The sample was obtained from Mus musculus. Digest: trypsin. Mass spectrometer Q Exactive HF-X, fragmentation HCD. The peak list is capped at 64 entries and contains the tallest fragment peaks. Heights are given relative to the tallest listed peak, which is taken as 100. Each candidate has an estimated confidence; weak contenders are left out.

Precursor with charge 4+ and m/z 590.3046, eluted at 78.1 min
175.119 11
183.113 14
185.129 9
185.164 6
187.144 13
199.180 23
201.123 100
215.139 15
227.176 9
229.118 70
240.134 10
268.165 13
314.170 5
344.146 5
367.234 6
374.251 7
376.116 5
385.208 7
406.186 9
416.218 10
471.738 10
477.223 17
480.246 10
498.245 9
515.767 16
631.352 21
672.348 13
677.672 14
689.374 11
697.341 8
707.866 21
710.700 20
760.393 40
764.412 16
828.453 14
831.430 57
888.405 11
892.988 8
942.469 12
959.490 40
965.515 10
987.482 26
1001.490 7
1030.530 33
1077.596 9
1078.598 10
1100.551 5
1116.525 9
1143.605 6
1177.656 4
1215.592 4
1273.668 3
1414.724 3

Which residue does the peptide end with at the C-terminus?
Lysine, written K.

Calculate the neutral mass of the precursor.
Neutral mass: 2357.189 Da; formula: (m/z − 1.00728) × 4.

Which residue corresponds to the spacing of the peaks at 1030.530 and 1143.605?
The spacing comes out at 113.075. That corresponds to leucine or isoleucine (L/I), residue mass 113.084.

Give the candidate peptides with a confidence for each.
VEVDMEKIAAEIAQAEEQARK (99%)

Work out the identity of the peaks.
185.13 internal IA | 201.12 a2 | 229.12 b2 | 314.17 internal AEI | 344.15 internal EVD | 374.25 y3 | 376.12 internal DME | 385.21 internal IAAE | 416.22 y7^2 | 471.74 y8-NH3^2 | 480.25 y8^2 | 515.77 y9^2 | 631.35 y5 | 672.35 y12^2 | 677.67 y18^3 | 707.87 y13^2 | 710.70 y19^3 | 760.39 y6 | 764.41 y14^2 | 828.45 y15^2 | 831.43 y7 | 942.47 y8-NH3 | 959.49 y8 | 1030.53 y9 | 1143.61 y10 | 1215.59 b11 | 1414.72 y13